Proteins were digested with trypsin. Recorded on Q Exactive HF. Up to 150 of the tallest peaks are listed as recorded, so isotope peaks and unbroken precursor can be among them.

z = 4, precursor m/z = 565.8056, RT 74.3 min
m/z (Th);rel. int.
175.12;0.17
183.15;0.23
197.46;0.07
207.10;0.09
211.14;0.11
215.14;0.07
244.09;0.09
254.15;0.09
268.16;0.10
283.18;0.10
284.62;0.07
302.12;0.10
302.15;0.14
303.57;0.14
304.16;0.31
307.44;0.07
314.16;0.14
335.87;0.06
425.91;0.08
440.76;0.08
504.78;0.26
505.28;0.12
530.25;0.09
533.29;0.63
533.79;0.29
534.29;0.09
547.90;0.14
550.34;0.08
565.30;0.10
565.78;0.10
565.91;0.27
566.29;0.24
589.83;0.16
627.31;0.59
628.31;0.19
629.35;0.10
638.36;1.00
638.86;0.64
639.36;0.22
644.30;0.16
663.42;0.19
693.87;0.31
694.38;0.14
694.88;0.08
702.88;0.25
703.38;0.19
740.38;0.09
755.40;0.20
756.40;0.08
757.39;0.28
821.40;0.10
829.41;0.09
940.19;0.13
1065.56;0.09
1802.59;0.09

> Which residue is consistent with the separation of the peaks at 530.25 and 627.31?
A gap of 97.06 fits proline (P), residue mass 97.05.

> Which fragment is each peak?
175.12 -> y1 | 304.16 -> y2 | 530.25 -> y4 | 627.31 -> y5 | 314.16 -> y5++ | 755.40 -> y6 | 504.78 -> y9++ | 1065.56 -> y10 | 533.29 -> y10++ | 589.83 -> y11++ | 638.36 -> y12++ | 425.91 -> y12+++ | 702.88 -> y13++ | 302.15 -> b3 | 644.30 -> b6 | 757.39 -> b7 | 629.35 -> y12-H2O++ | 693.87 -> y13-H2O++ | 740.38 -> b7-NH3 | 183.15 -> int(PL-CO) | 211.14 -> int(PL) | 244.09 -> int(DQ) | 254.15 -> int(PGV) | 268.16 -> int(PLG) | 505.28 -> y9++ isotope | 533.79 -> y10++ isotope | 628.31 -> y5 isotope | 638.86 -> y12++ isotope | 639.36 -> y12++ 2nd isotope | 694.38 -> y13-H2O++ isotope | 694.88 -> y13-H2O++ 2nd isotope | 703.38 -> y13++ isotope | 756.40 -> y6 isotope

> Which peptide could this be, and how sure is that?
* MGLVDQLVEPLGPGVKPPEER | 99%

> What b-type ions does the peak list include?
b3, b6 and b7.